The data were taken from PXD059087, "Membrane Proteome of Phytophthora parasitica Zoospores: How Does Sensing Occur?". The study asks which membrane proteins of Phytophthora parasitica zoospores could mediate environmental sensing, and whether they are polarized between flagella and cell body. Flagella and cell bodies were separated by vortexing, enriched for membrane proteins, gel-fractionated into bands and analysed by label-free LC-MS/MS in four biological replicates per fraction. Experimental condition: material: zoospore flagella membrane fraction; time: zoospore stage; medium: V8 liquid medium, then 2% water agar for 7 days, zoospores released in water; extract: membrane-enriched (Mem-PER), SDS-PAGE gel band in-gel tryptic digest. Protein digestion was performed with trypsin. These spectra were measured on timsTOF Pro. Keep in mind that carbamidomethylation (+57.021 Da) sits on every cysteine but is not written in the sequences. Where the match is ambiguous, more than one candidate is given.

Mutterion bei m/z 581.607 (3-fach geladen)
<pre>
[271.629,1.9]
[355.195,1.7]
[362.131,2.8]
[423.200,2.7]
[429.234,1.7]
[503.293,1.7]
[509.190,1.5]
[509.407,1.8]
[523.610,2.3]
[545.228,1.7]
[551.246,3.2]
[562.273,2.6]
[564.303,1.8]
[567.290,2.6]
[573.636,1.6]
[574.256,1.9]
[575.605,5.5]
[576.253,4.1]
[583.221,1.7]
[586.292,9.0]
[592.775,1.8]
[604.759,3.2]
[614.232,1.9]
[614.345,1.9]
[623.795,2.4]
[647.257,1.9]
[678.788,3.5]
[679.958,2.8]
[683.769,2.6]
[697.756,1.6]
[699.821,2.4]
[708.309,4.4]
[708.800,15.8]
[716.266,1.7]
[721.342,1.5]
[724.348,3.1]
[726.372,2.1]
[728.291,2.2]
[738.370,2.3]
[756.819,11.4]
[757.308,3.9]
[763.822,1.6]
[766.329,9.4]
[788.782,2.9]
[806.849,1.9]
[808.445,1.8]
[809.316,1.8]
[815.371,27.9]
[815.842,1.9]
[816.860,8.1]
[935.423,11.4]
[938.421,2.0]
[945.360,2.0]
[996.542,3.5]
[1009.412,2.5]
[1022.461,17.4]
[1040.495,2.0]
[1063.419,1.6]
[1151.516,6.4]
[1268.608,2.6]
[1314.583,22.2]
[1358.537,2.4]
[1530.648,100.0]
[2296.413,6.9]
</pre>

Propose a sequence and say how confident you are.
LVDTYESPDHYFEK
Confidence in the match: 99%

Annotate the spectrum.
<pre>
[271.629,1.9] unassigned
[355.195,1.7] unassigned
[362.131,2.8] unassigned
[423.200,2.7] unassigned
[429.234,1.7] b_4
[503.293,1.7] unassigned
[509.190,1.5] internal-DTYE
[509.407,1.8] unassigned
[523.610,2.3] unassigned
[545.228,1.7] unassigned
[551.246,3.2] unassigned
[562.273,2.6] unassigned
[564.303,1.8] unassigned
[567.290,2.6] unassigned
[573.636,1.6] unassigned
[574.256,1.9] unassigned
[575.605,5.5] precursor-H2O^3
[576.253,4.1] y_9^2
[583.221,1.7] unassigned
[586.292,9.0] y_4
[592.775,1.8] unassigned
[604.759,3.2] unassigned
[614.232,1.9] unassigned
[614.345,1.9] unassigned
[623.795,2.4] unassigned
[647.257,1.9] unassigned
[678.788,3.5] unassigned
[679.958,2.8] unassigned
[683.769,2.6] unassigned
[697.756,1.6] unassigned
[699.821,2.4] unassigned
[708.309,4.4] y_11^2
[708.800,15.8] unassigned
[716.266,1.7] unassigned
[721.342,1.5] b_6
[724.348,3.1] unassigned
[726.372,2.1] unassigned
[728.291,2.2] unassigned
[738.370,2.3] unassigned
[756.819,11.4] y_12-H2O^2
[757.308,3.9] y_12-NH3^2
[763.822,1.6] unassigned
[766.329,9.4] unassigned
[788.782,2.9] unassigned
[806.849,1.9] y_13-NH3^2
[808.445,1.8] unassigned
[809.316,1.8] unassigned
[815.371,27.9] y_13^2
[815.842,1.9] unassigned
[816.860,8.1] unassigned
[935.423,11.4] y_7
[938.421,2.0] unassigned
[945.360,2.0] unassigned
[996.542,3.5] unassigned
[1009.412,2.5] unassigned
[1022.461,17.4] y_8
[1040.495,2.0] unassigned
[1063.419,1.6] unassigned
[1151.516,6.4] y_9
[1268.608,2.6] unassigned
[1314.583,22.2] y_10
[1358.537,2.4] unassigned
[1530.648,100.0] y_12
[2296.413,6.9] unassigned
</pre>

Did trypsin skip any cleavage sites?
Missed cleavages: none.

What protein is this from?
Cytochrome b-c1 complex subunit Rieske, mitochondrial (AM587_10011233, W2M1B7), residues 28 to 41; number of other genes with the same peptide: 1.

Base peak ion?
That's y_12 at m/z 1530.648, in other words the last 12 residues (DTYESPDHYFEK), charge 1+.